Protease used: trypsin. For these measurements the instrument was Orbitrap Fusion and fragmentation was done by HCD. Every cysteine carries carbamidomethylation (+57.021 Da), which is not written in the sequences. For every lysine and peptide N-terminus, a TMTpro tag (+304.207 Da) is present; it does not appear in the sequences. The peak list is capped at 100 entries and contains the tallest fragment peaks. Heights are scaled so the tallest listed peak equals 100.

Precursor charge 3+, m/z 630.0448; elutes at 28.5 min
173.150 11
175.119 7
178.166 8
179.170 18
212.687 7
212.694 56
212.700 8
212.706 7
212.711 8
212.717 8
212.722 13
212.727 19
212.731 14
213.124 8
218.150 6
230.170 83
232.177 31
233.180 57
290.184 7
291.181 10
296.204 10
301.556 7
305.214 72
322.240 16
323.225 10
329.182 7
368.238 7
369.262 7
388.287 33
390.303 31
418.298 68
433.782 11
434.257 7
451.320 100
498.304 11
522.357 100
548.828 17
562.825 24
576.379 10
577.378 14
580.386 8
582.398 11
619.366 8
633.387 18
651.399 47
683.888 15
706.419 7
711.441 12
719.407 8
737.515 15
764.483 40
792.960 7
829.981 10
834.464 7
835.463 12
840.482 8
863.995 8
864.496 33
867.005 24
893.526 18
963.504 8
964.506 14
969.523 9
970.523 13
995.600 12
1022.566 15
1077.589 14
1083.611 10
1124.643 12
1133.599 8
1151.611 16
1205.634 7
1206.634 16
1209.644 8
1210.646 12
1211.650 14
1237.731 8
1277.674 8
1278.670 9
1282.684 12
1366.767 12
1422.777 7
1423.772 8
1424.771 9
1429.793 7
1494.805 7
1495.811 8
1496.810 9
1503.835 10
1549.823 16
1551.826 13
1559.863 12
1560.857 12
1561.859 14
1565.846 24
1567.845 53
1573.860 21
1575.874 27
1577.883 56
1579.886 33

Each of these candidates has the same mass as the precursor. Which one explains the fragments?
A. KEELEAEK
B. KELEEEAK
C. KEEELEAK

C

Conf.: near certain, 99%
Matched peaks: 305.214 is cleaved tag; 369.262 is b1++; 433.782 is b2++; 451.320 is y1; 498.304 is b3++; 522.357 is y2; 562.825 is b4++; 619.366 is b5++; 633.387 is y3-H2O; 651.399 is y3; 683.888 is b6++; 719.407 is b7++; 737.515 is b1; 764.483 is y4; 893.526 is y5; 995.600 is b3; 1022.566 is y6; 1124.643 is b4; 1133.599 is y7-H2O; 1151.611 is y7; 1237.731 is b5; 1366.767 is b6